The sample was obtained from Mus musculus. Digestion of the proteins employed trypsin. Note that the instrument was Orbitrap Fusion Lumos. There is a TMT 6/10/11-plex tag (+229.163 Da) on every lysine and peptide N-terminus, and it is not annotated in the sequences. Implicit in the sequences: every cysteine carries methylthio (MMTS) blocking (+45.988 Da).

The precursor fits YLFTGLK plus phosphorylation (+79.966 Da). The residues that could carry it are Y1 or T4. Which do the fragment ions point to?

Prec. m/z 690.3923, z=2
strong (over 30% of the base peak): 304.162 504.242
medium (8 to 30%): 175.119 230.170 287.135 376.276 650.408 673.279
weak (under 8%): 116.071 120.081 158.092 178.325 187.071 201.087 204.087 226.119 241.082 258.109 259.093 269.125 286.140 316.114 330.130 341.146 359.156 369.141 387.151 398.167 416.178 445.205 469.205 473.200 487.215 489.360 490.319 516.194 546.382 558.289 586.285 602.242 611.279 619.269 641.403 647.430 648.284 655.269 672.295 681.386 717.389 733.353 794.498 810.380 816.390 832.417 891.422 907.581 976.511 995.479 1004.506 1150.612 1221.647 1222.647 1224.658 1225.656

Ion(s) b1 at 473.200, y4 at 647.430 and y5 at 794.498: match for Y1, no match for T4. Localized to Y1: Y[+79.9663]LFTGLK.

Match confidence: 99%
Marked peaks: 376.276 y1 +K; 489.360 y2 +L; 546.382 y3 +G; 647.430 y4 +T; 794.498 y5 +F; 907.581 y6 +L; 473.200 b1 +Y[+79.9663]; 586.285 b2 +L; 733.353 b3 +F; 891.422 b5 +TG; 1004.506 b6 +L; 816.390 b4-H2O; 445.205 a1; 558.289 a2; 976.511 a6; 641.403 precursor-H3PO4^2+; 681.386 precursor-H2O^2+; 120.081 imm F; 230.170 cleaved tag